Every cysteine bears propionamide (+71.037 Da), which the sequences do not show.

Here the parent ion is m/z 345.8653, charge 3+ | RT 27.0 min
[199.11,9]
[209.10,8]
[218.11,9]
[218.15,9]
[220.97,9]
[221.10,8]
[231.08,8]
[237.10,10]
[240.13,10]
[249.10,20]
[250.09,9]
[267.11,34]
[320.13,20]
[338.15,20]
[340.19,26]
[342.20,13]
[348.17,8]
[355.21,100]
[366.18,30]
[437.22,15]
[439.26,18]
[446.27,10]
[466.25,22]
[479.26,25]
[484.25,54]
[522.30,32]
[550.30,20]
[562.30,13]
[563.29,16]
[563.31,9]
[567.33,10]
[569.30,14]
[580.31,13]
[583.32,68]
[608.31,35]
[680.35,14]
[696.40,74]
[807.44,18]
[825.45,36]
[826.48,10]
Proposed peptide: LPELVEHAK
Confidence in the match: confident, 99%
Other candidates: none in contention
Error: -1.9 ppm
Explained intensity: 65%
Bond coverage: 6 of 8
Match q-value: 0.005
Organism: Homo sapiens
Precursor neutral mass: 1034.574 Da
Specificity: one end was not made by the enzyme
Order taken from the database: L1-P2, A8-K9
What each peak is:
- y3, 355.21
- y6, 696.40
- y5, 583.32
- y4, 484.25
- y7, 825.45
- internal EH, 267.11
- internal VEH, 366.18
- b3, 340.19
- internal LVEH, 479.26
- y4-18, 466.25
- internal EH-18, 249.10
- y7-18, 807.44
- internal PELV, 439.26
- internal VEHA, 437.22
- internal ELV, 342.20
- y2, 218.15
- internal VEH-18, 348.17
- internal HA, 209.10

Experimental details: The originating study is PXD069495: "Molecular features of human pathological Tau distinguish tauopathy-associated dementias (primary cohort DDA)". The material is from Homo sapiens. Recorded for this sample: material: cerebral cortex; clinical group: Alzheimer disease; extract: sarkosyl-insoluble fraction. Digested with trypsin. Instrument | timsTOF Pro.